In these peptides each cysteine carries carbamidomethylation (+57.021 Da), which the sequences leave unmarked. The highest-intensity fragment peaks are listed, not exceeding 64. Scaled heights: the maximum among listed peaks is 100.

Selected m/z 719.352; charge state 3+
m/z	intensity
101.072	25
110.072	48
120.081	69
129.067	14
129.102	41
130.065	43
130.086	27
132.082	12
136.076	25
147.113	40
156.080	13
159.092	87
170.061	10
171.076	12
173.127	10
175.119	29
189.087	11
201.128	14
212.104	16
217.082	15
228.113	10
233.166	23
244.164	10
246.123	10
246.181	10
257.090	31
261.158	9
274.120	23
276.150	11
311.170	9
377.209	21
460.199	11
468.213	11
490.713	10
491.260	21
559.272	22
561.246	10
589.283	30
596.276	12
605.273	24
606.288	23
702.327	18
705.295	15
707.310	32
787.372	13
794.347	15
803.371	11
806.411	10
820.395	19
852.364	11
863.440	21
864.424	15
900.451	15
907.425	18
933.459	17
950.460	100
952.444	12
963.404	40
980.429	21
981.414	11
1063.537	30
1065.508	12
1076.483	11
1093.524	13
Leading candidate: WSPTHDQQLISGSLDNMVK (prob. 99%)
PTMs: none | Molecular formula: C93H146N26O31S | Calculated monoisotopic mass: 2155.0368 Da | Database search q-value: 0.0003 | Taxon: Rattus norvegicus | Neutral mass: 2155.034 Da
Peak labels: 147.113 = y1 | 246.181 = y2 | 491.260 = y4 | 606.288 = y5 | 806.411 = y7 | 863.440 = y8 | 950.460 = y9 | 1063.537 = y10 | 274.120 = b2 | 852.364 = b7 | 980.429 = b8 | 490.713 = b8(2+) | 1093.524 = b9 | 129.102 = y1-H2O | 130.086 = y1-NH3 | 933.459 = y17-NH3(2+) | 963.404 = b8-NH3 | 1076.483 = b9-NH3 | 246.123 = a2 | 1065.508 = a9 | 707.310 = int PTHDQQ | 101.072 = immonium Q | 110.072 = immonium H | 159.092 = immonium W

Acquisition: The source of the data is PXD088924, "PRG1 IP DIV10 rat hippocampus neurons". The sample was obtained from Rattus norvegicus. Experimental condition: material: primary hippocampal neurons, immunoprecipitate; time: 10 days in vitro. Protein digestion was performed with trypsin. Mass spectrometer: Q Exactive HF-X. These are deconvoluted peaks, so an ion of higher charge, the precursor included, can appear at its 1+ m/z.